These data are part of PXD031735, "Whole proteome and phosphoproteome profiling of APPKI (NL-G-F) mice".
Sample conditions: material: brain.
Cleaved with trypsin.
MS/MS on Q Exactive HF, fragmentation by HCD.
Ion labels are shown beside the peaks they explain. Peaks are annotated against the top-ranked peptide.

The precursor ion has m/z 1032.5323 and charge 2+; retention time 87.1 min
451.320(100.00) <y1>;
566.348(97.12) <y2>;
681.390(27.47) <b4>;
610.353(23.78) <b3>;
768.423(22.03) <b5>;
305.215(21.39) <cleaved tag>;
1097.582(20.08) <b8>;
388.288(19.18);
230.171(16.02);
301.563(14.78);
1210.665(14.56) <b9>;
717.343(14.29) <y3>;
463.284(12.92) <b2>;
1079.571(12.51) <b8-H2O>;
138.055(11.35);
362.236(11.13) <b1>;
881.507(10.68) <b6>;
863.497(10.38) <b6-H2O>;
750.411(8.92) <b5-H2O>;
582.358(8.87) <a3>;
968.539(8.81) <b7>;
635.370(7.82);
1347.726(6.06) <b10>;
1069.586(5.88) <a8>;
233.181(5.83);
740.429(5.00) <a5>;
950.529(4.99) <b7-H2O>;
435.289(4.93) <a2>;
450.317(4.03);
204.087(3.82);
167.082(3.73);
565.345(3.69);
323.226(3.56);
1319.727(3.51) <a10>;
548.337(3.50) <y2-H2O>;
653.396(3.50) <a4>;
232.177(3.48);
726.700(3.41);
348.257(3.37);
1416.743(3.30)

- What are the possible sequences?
  [TMTpro]-GTFASLSELHC[Trioxidation]DK[TMTpro] (probable, 90%)